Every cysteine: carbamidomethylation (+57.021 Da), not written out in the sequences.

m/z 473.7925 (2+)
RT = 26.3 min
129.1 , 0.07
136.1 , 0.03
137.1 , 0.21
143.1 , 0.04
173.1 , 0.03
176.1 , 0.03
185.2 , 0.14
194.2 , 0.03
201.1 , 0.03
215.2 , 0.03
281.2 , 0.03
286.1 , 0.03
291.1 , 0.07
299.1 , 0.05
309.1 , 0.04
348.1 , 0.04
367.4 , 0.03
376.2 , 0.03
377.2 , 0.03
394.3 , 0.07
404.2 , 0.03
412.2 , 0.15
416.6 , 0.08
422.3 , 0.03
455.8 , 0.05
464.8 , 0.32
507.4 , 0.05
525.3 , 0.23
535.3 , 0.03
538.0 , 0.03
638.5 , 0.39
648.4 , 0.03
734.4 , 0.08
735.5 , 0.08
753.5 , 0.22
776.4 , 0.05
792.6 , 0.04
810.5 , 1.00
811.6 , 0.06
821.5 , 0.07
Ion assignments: 185.2 (y1) | 299.1 (y2) | 412.2 (y3) | 525.3 (y4) | 638.5 (y5) | 753.5 (y6) | 810.5 (y7) | 194.2 (b2) | 309.1 (b3) | 422.3 (b4) | 535.3 (b5) | 648.4 (b6) | 735.5 (y6-H2O) | 792.6 (y7-H2O) | 176.1 (b2-H2O) | 291.1 (b3-H2O) | 404.2 (b4-H2O) | 734.4 (a7) | 464.8 (p-H2O++) | 811.6 (y7 isotope)
Match: K[Label:13C(6)15N(2)]GDLLLNR[Label:13C(6)15N(4)]
Match probability: 0.99
Other candidates: none close
Modified residues: a heavy SILAC label on K1 and a heavy SILAC label on R8
Precursor mass error: -2.3 ppm
Bonds covered: 7 of 7
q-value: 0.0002
Organism: Homo sapiens
Measured neutral mass: 945.570 Da

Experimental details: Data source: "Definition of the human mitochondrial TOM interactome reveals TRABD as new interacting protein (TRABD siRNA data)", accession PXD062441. Taxonomy: Homo sapiens. Enzymatic digestion was performed using trypsin. Fragmentation by HCD; spectra measured on Orbitrap Ascend. MS2 resolution: low (0.5 m/z tolerance).